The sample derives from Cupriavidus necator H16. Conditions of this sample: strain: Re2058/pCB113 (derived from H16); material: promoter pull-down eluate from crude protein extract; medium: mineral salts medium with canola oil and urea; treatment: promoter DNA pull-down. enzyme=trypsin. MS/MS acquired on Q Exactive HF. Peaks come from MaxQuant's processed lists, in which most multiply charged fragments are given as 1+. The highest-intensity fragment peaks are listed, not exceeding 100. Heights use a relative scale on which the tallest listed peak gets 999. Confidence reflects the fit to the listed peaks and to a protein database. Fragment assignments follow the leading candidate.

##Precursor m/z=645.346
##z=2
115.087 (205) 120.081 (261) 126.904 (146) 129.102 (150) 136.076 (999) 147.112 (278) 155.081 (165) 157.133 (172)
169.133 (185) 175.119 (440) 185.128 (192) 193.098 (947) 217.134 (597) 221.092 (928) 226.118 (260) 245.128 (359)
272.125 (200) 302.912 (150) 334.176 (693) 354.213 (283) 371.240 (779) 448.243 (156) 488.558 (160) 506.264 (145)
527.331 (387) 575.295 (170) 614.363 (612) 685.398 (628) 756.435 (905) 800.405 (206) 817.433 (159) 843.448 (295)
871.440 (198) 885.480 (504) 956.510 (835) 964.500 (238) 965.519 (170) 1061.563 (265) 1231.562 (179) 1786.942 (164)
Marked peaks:
| m/z | ion |
|---|---|
| 175.119 | y1 +R |
| 371.240 | y3 +PV |
| 527.331 | y5 +GV |
| 614.363 | y6 +S |
| 685.398 | y7 +A |
| 756.435 | y8 +A |
| 885.480 | y9 +E |
| 956.510 | y10 +A |
| 221.092 | b2 +GY |
| 334.176 | b3 +L |
| 354.213 | y3-NH3 |
| 193.098 | a2 |
| 157.133 | internal LA-CO |
| 185.128 | internal LA |
| 272.125 | internal AEA |
| 136.076 | Y immonium |
Peptide call: GYLAEAASGVPVR
Probability: 99%
Modified residues: none
Chemical formula: C57H92N16O18
Monoisotopic mass: 1288.6776 Da
Explained intensity: 64%
Bonds covered: 9 of 12
Precursor neutral mass: 1288.677 Da
Stretches of unproven order: G1-Y2, G9-V10, P11-V12